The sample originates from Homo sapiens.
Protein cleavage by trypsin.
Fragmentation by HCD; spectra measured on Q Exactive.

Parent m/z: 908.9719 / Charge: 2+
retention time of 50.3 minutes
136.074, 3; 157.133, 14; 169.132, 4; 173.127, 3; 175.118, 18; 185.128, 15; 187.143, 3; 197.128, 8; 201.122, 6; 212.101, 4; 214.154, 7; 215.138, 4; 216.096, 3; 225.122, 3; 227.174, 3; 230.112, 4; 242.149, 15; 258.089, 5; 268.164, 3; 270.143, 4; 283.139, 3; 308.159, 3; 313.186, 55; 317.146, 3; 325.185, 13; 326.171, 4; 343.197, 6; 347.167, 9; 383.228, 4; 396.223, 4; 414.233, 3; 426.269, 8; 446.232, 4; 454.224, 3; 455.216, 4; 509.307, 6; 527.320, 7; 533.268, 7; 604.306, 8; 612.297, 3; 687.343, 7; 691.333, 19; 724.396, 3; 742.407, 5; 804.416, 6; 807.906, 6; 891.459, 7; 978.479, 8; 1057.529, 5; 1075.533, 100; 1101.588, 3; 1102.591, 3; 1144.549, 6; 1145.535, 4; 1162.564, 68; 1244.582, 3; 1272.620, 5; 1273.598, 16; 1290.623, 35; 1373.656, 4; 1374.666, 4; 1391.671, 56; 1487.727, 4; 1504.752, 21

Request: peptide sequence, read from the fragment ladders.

Neutral precursor mass: 1815.929 Da, from m/z 908.9719 at charge 2+.

Beginning at water plus a proton (19.018), read the y ions from the C-terminus:
y1 175.118: +156.100 = R
y3 347.167: +172.049 = tentatively D + G, order unknown
y4 446.232: +99.065 = V
y5 533.268: +87.036 = S
y6 604.306: +71.038 = A
y7 691.333: +87.027 = S
y8 804.416: +113.083 = L/I
y10 978.479: +174.063 = perhaps S + S
y11 1075.533: +97.054 = P
y12 1162.564: +87.031 = S
y13 1290.623: +128.059 = Q
y14 1391.671: +101.048 = T
y15 1504.752: +113.081 = L/I
From the last y ion to the whole peptide (MH+): 312.18 = perhaps R + R

With a proton (1.007) as the starting point, the b ladder from the N-terminus reads:
b2 185.128: +184.121 = tentatively A + L/I, order unknown
b3 313.186: +128.058 = Q
b4 426.269: +113.083 = L/I
b5 527.320: +101.051 = T
b7 742.407: +215.087 = tentatively N + T, or Q + S, order unknown

The steps fix <184.121>QLTQSP<174.063>LSASV<172.049>R, where a mass stands for residues that they leave open. L is written for L/I.

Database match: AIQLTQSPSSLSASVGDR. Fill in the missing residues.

184.121 Da is AI, whose residues add up to 184.121.
174.063 Da is SS, whose residues add up to 174.064.
172.049 Da is GD, whose residues add up to 172.048.
Total: 1815.933 Da calculated, 1815.929 Da from the precursor.

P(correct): 99%
Peak identities:
a2 157.133
SL-CO internal 173.127
y1 175.118
b2 185.128
LT-CO internal 187.143
LT-H2O internal 197.128
SL internal 201.122
TQ-H2O internal 212.101
IQ-CO internal 214.154
LT internal 215.138
QS internal 216.096
TQ internal 230.112
IQ internal 242.149
b3 313.186
TQS internal 317.146
QLT-H2O internal 325.185
QLT internal 343.197
y3 347.167
b4 426.269
y4 446.232
b5-H2O 509.307
b5 527.320
y5 533.268
y6 604.306
y7 691.333
b7-H2O 724.396
b7 742.407
y8 804.416
y16-H2O++ 807.906
y10 978.479
y11-H2O 1057.529
y11 1075.533
y12-H2O 1144.549
y12-NH3 1145.535
y12 1162.564
y13-H2O 1272.620
y13-NH3 1273.598
y13 1290.623
y14-H2O 1373.656
y14-H2O M+1 1374.666
y14 1391.671
y15-NH3 1487.727
y15 1504.752